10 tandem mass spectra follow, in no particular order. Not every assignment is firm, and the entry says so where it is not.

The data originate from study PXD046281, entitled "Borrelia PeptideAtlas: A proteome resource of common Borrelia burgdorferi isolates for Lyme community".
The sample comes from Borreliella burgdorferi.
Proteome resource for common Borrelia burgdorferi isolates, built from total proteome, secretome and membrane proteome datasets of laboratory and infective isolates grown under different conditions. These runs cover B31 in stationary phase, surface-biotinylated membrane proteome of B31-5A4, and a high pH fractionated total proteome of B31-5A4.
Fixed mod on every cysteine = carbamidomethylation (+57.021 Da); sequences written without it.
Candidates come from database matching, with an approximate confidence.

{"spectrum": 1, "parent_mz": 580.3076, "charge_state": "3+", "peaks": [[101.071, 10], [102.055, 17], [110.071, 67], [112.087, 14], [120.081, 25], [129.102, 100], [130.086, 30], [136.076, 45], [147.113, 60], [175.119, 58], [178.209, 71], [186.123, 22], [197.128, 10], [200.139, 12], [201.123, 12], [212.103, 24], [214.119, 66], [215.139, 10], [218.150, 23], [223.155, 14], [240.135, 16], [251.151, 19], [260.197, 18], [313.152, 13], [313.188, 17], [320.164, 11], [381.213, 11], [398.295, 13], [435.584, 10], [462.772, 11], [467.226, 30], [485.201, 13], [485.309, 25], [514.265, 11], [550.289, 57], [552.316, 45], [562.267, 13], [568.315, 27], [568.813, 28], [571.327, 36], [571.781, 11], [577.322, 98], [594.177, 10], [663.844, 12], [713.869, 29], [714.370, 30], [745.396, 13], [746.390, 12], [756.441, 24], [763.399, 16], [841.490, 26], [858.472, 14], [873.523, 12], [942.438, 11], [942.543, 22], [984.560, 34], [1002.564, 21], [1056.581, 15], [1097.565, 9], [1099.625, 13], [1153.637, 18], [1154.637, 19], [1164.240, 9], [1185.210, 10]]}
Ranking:
  (+42.01)-GIVTGDPNTGGNKPGLAK picked at isotope +1 - good
Share of listed intensity explained: 38%
Stretches of unproven order: G1-I2, T4-D6, G10-K13, P14-L16
Fragment annotation: 129.102: y1-H2O+ | 130.086: y1-NH3+ | 147.113: y1+ | 200.139: y2-H2O+ | 201.123: y2-NH3+ | 218.150: y2+ | 313.152: internal-PNT | 462.772: y10-H2O++ | 485.309: y5+ | 568.315: y12-H2O++ | 568.813: y12-NH3++ | 577.322: y12++ | 713.869: y15++ | 714.370: y15++ isotope | 763.399: y16++ | 841.490: y9+ | 942.543: y10+ | 1056.581: y11+ | 1153.637: y12+ | 1154.637: y12+ isotope

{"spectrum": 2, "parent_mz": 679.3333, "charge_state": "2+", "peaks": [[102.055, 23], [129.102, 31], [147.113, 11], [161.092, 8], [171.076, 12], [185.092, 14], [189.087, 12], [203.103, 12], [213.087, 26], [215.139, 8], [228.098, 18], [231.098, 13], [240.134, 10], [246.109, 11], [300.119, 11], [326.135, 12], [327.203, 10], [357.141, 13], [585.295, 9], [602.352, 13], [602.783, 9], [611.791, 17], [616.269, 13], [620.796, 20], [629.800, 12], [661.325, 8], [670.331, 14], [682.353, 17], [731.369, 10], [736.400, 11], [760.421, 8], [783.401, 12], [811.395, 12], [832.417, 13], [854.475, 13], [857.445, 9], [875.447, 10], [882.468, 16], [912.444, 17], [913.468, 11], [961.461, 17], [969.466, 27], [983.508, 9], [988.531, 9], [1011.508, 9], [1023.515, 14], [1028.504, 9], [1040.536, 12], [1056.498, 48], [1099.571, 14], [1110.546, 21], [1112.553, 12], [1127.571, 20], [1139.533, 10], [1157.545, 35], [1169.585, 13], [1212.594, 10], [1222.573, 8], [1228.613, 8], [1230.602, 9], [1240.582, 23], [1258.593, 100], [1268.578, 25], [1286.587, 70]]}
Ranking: unidentified

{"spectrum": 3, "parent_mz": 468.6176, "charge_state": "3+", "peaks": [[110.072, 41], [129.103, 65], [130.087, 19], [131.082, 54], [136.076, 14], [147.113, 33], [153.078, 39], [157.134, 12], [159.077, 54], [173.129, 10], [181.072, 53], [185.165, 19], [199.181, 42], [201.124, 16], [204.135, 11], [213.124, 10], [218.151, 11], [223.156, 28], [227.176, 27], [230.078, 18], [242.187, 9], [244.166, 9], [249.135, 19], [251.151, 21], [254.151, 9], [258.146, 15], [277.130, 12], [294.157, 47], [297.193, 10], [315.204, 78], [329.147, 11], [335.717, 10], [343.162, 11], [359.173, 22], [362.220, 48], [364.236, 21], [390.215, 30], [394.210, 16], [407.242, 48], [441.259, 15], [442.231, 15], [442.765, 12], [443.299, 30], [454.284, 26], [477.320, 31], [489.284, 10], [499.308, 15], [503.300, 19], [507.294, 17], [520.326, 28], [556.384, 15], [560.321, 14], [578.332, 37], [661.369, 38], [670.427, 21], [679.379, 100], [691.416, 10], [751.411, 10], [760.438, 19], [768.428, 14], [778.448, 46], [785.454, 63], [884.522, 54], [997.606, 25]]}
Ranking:
  (+42.01)-HIIIVDNLKPAK picked at isotope +1 - good
Share of listed intensity explained: 33%
Stretches of unproven order: H1-I3
Fragment annotation: 110.072: imm(H) | 129.103: y1-H2O+ | 130.087: y1-NH3+ | 147.113: y1+ | 201.124: y2-NH3+ | 218.151: y2+ | 297.193: y3-H2O+ | 315.204: y3+ | 329.147: internal-VDN | 335.717: y6++ | 343.162: internal-DNL | 442.231: internal-IVDN | 442.765: y8++ | 443.299: y4+ | 499.308: y9++ | 556.384: y5+ | 670.427: y6+ | 768.428: y7-NH3+ | 785.454: y7+ | 884.522: y8+ | 997.606: y9+

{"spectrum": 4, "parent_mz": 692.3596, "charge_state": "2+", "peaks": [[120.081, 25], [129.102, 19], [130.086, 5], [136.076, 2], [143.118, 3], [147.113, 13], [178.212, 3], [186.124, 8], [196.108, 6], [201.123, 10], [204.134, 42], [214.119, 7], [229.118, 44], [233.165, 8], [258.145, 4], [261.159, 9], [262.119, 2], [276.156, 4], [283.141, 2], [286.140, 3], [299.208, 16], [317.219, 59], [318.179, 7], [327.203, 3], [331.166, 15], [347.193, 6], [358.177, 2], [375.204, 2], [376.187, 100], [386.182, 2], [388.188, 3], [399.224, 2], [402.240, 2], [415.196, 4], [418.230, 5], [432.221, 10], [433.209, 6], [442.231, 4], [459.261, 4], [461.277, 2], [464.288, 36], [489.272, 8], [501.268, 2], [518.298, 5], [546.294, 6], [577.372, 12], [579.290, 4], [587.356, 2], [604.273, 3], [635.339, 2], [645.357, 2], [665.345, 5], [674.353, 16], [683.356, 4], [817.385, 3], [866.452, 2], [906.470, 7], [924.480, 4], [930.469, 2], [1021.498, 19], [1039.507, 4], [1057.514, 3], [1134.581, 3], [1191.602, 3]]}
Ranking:
  (+42.01)-INYGNSDIFGIK picked at isotope +1 - good
Share of listed intensity explained: 49%
Stretches of unproven order: I1-Y3, G4-N5, S6-D7, G10-I11
Fragment annotation: 120.081: imm(F) | 129.102: y1-H2O+ | 130.086: y1-NH3+ | 136.076: imm(Y) | 147.113: y1+ | 299.208: y3-H2O+ | 317.219: y3+ | 318.179: internal-IFG | 376.187: internal-DIF | 415.196: b3-H2O+ | 433.209: b3+ | 464.288: y4+ | 577.372: y5+ | 604.273: b5+

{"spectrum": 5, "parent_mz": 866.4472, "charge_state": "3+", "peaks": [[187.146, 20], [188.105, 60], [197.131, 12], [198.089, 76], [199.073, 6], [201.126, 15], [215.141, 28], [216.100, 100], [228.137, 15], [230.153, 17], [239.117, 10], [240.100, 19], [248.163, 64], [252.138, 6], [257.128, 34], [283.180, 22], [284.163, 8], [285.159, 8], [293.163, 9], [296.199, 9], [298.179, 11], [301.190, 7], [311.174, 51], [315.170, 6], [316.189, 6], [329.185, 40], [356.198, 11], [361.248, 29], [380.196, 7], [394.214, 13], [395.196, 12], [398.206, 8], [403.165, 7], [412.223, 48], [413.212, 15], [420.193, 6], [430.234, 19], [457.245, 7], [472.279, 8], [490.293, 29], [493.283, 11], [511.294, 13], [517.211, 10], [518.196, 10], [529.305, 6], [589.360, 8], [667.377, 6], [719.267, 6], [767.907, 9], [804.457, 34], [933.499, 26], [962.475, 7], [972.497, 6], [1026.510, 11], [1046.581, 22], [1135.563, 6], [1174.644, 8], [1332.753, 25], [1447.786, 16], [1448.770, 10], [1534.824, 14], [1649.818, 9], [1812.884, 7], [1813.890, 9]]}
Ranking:
  NTITVQQYDSN(+0.98)GTKLEGSAVEITK - firm
Share of listed intensity explained: 84%
Stretches of unproven order: N1-T2, G12-K14, G17-A19, T23-K24
Fragment annotation: 187.146: internal-TI-CO | 188.105: a2+ | 197.131: internal-TI-H2O | 198.089: b2-H2O+ | 199.073: b2-NH3+ | 201.126: internal-TV | 215.141: internal-TI | 216.100: b2+ | 228.137: internal-VQ | 230.153: y2-H2O+ | 248.163: y2+ | 257.128: internal-QQ | 298.179: internal-TIT-H2O | 301.190: a3+ | 311.174: b3-H2O+ | 315.170: internal-GSAV | 316.189: internal-TIT | 329.185: b3+ | 356.198: internal-VQQ | 361.248: y3+ | 394.214: y8-NH3++ | 412.223: b4-H2O+ | 413.212: b4-NH3+ | 420.193: internal-QQY | 430.234: b4+ | 457.245: internal-TVQQ | 472.279: y4-H2O+ | 490.293: y4+ | 511.294: b5-H2O+ | 529.305: b5+ | 589.360: y5+ | 767.907: y15++ | 804.457: y8+ | 933.499: y9+ | 962.475: y18-NH3++ | 1026.510: y19-NH3++ | 1046.581: y10+ | 1332.753: y13+ | 1447.786: y14+ | 1448.770: y14+ isotope | 1534.824: y15+ | 1649.818: y16+ | 1812.884: y17+ | 1813.890: y17+ isotope

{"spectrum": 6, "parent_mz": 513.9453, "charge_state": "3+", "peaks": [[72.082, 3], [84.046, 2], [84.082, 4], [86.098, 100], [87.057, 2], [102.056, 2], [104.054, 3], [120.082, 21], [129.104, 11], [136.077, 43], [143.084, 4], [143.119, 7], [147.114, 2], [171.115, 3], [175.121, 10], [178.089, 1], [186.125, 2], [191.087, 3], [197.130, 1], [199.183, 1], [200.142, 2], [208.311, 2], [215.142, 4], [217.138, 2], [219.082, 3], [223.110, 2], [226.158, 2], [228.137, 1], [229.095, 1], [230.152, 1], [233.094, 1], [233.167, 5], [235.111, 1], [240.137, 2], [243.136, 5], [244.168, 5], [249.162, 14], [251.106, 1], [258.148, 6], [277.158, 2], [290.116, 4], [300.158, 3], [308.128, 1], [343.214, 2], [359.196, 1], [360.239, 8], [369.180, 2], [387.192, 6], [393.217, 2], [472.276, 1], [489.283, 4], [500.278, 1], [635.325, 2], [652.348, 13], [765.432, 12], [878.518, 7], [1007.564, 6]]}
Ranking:
  (+42.01)-KSEIIFLEMYPK - firm
Share of listed intensity explained: 65%
Stretches of unproven order: I5-Y10
Fragment annotation: 84.046: imm(E-H2O) | 84.082: imm(K-NH3) | 86.098: imm(L/I) | 102.056: imm(E) | 104.054: imm(M) | 120.082: imm(F) | 129.104: y1-H2O+ | 136.077: imm(Y) | 143.119: a1+ | 147.114: y1+ | 171.115: b1+ | 215.142: internal-EI-CO | 226.158: y2-H2O+ | 230.152: a2+ | 240.137: b2-H2O+ | 243.136: internal-EI | 244.168: y2+ | 258.148: b2+ | 359.196: a3+ | 369.180: b3-H2O+ | 387.192: b3+ | 472.276: a4+ | 500.278: b4+

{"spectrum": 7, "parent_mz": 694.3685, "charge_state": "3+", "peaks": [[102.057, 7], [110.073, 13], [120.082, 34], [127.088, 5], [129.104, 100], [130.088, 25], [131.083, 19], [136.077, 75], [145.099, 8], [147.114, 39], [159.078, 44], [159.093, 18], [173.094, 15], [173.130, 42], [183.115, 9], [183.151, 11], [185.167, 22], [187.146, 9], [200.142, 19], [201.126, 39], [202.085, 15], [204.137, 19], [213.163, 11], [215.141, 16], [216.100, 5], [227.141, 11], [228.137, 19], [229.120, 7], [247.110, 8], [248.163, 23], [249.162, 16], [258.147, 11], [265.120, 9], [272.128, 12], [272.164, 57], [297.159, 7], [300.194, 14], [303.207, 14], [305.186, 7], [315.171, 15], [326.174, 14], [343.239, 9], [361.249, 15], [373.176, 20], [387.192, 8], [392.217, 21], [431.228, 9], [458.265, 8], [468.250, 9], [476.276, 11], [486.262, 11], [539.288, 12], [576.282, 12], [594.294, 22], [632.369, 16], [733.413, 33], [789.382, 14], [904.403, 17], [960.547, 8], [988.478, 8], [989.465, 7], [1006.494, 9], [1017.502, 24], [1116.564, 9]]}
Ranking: unidentified

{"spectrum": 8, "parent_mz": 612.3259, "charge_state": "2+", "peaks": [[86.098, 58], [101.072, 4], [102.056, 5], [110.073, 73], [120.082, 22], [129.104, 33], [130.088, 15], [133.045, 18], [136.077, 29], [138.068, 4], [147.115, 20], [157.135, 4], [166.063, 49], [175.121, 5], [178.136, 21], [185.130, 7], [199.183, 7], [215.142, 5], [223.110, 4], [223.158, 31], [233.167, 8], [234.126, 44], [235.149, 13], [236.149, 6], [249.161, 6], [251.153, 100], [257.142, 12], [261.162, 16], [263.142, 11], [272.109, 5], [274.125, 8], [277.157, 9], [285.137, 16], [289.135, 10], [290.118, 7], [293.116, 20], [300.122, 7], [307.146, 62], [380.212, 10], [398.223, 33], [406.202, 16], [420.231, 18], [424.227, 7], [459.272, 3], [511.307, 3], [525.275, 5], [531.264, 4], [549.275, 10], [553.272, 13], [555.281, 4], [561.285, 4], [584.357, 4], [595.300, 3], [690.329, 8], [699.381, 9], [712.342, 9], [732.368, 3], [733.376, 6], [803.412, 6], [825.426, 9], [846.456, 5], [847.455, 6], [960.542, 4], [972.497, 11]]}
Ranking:
  LHFLYEICK picked at isotope +1 - firm
Share of listed intensity explained: 75%
Stretches of unproven order: none
Fragment annotation: 86.098: imm(L/I) | 102.056: imm(E) | 110.073: imm(H) | 120.082: imm(F) | 129.104: y1-H2O+ | 130.088: y1-NH3+ | 133.045: imm(C(cam)) | 136.077: imm(Y) | 147.115: y1+ | 223.158: a2+ | 233.167: internal-FL-CO | 249.161: internal-LY-CO | 251.153: b2+ | 257.142: internal-HF-CO | 261.162: internal-FL | 274.125: internal-IC | 277.157: internal-LY | 285.137: internal-HF | 289.135: y2-H2O+ | 290.118: y2-NH3+ | 293.116: internal-YE | 307.146: y2+ | 380.212: b3-H2O+ | 398.223: b3+ | 406.202: internal-LYE | 420.231: y3+ | 424.227: internal-FLY | 511.307: b4+ | 531.264: y4-H2O+ | 549.275: y4+ | 553.272: internal-FLYE | 555.281: y8++ | 561.285: internal-HFLY | 712.342: y5+ | 803.412: b6+ | 825.426: y6+ | 972.497: y7+

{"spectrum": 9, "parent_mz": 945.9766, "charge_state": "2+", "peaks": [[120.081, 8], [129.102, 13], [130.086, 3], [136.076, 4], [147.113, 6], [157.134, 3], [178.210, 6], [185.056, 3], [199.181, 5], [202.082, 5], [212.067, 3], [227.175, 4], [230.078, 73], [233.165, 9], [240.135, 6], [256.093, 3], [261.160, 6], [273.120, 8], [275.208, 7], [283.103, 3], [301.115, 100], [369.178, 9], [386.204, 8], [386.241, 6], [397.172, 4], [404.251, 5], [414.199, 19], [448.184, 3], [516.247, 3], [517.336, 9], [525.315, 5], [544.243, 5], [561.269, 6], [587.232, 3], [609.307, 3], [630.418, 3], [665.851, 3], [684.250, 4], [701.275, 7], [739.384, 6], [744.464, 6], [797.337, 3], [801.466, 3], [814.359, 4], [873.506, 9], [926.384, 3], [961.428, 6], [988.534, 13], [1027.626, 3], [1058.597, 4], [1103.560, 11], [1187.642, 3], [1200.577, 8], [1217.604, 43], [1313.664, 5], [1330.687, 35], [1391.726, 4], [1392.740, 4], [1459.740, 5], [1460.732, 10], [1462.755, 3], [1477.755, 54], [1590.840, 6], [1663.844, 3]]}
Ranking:
  NN(+0.98)AIFLNDDENLLEKK - good
  N(+0.98)NAIFLNDDENLLEKK - speculative
Localization is not certain.
Share of listed intensity explained: 84%
Stretches of unproven order: N1-N2
Fragment annotation for the leading candidate: 120.081: imm(F) | 129.102: y1-H2O+ | 130.086: y1-NH3+ | 147.113: y1+ | 199.181: internal-LL-CO | 202.082: a2+ | 212.067: b2-H2O+ | 227.175: internal-LL | 230.078: b2+ | 233.165: internal-IF-CO | 261.160: internal-IF | 273.120: a3+ | 275.208: y2+ | 283.103: b3-H2O+ | 301.115: b3+ | 386.204: a4+ | 386.241: y3-H2O+ | 397.172: b4-NH3+ | 404.251: y3+ | 414.199: b4+ | 517.336: y4+ | 544.243: b5-NH3+ | 561.269: b5+ | 609.307: y10++ | 630.418: y5+ | 665.851: y11++ | 739.384: y12++ | 744.464: y6+ | 873.506: y7+ | 988.534: y8+ | 1103.560: y9+ | 1200.577: y10-NH3+ | 1217.604: y10+ | 1313.664: y11-NH3+ | 1330.687: y11+ | 1459.740: y12-H2O+ | 1460.732: y12-NH3+ | 1477.755: y12+ | 1590.840: y13+

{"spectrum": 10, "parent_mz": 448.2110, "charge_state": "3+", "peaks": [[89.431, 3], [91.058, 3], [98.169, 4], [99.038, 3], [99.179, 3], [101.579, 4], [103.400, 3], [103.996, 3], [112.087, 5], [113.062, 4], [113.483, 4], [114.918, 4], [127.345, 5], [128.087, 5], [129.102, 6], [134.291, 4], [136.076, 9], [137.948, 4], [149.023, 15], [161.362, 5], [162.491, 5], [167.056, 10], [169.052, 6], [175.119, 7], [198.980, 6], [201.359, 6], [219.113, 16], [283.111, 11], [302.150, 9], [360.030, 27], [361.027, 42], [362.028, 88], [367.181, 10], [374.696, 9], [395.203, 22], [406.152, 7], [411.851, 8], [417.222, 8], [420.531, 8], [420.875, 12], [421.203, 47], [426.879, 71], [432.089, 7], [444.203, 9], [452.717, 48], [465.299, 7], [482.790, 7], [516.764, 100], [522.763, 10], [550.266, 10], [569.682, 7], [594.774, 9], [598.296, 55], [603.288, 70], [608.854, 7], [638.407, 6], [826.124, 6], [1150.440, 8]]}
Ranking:
  M(+15.99)YKDRDTNQR - firm
Share of listed intensity explained: 39%
Stretches of unproven order: R5-T7, N8-Q9
Fragment annotation: 112.087: imm(R-NH3) | 136.076: imm(Y) | 175.119: y1+ | 283.111: a2+ | 302.150: y7+++ | 395.203: y6++ | 417.222: y3+ | 426.879: parent-CH4SO+++ | 444.203: y7-NH3++ | 452.717: y7++ | 516.764: y8++ | 598.296: y9++